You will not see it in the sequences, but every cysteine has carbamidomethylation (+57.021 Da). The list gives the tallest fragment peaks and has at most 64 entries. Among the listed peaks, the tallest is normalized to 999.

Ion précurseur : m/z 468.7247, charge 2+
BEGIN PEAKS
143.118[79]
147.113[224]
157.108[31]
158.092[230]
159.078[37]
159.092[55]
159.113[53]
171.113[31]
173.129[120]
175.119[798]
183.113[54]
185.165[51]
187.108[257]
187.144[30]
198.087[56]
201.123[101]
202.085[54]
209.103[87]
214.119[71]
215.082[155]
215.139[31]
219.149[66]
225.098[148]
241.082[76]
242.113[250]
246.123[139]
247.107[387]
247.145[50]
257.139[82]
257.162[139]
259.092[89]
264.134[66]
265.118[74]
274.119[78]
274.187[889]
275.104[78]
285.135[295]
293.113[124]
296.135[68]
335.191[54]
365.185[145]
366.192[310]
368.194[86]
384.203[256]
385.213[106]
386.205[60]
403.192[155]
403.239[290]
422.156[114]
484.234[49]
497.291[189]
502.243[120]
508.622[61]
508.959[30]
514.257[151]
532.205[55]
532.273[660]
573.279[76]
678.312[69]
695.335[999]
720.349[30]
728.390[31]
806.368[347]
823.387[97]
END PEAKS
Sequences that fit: {"[Acetyl]-AQYEEVR": "very high"}
Modified residues: acetylation on the N-terminus | Calculated mass: 935.4349 Da | Precursor error: -0.0 ppm | Share of listed intensity explained: 54% | Bonds covered: 5 of 6 | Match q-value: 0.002 | From protein: Thioredoxin domain-containing protein 17 (TXNDC17, A0A9L0RY71) | Taxon: Equus caballus
Identified fragments: 157.108 (y1-18), 158.092 (y1-17), 175.119 (y1), 214.119 (a2), 241.082 (int EE-18), 242.113 (b2), 257.162 (y2-17), 259.092 (int EE), 265.118 (int YE-28), 274.187 (y2), 275.104 (int YE-18), 293.113 (int YE), 386.205 (y3-17), 403.192 (y6-18(2+)), 422.156 (int YEE), 514.257 (y4-18), 532.273 (y4), 678.312 (y5-17), 695.335 (y5), 806.368 (y6-17), 823.387 (y6)

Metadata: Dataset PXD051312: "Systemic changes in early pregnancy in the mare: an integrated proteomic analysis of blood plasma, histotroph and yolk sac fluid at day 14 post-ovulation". The sample was prepared from Equus caballus. Peptides were generated by digestion with trypsin. MS2 fragmentation method: HCD.